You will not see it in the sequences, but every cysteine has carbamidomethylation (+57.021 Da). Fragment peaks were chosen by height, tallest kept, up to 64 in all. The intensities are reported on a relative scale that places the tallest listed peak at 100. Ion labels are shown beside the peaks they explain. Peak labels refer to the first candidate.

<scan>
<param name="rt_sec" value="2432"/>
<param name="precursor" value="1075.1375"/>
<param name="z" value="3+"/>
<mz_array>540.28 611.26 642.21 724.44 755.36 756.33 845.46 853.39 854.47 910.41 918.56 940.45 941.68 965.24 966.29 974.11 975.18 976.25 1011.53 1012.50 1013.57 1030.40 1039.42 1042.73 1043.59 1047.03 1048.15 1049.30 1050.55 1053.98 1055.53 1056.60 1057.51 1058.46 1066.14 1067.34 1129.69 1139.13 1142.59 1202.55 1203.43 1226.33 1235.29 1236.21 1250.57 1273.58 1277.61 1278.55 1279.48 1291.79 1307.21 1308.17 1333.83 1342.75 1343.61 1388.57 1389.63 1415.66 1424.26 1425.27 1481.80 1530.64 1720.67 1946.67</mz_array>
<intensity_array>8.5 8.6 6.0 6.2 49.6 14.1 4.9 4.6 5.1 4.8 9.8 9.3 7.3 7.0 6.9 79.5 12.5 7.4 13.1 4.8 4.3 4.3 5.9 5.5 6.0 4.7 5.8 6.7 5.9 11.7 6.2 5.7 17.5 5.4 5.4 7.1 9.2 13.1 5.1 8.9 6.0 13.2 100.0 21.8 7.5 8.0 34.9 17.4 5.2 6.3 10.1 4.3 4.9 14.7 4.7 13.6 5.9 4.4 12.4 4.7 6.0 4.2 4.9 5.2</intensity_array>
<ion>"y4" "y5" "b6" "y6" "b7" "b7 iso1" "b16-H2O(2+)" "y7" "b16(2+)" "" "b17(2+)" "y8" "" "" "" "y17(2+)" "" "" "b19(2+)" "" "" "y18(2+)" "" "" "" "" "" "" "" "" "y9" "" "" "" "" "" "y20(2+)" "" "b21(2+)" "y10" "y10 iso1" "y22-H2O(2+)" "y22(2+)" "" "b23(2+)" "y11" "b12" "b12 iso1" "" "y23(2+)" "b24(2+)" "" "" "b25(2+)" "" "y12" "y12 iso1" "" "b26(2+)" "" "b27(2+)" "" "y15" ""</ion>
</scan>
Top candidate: MHMGGQIPNTPLPEGFQDAM(+15.99)DSELAYDDK
Confidence: high
Mods: oxidation on M20
Chemical formula: C137H207N35O49S3
Theoretical neutral mass: 3222.3944 Da
Precursor mass error: -1.2 ppm
Share of listed intensity explained: 70%
Bonds covered: 18 of 28
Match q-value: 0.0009
Neutral mass: 3222.391 Da
Order not fixed by the main ion series: M1-Q6, P8-N9, T10-P11, P13-E14, G15-F16, D28-K29

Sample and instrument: Fragment spectra were generated by CID and measured on Orbitrap Fusion ETD. Low-resolution MS/MS; allow 0.5 m/z on fragment masses. Origin: chemical peptide synthesis.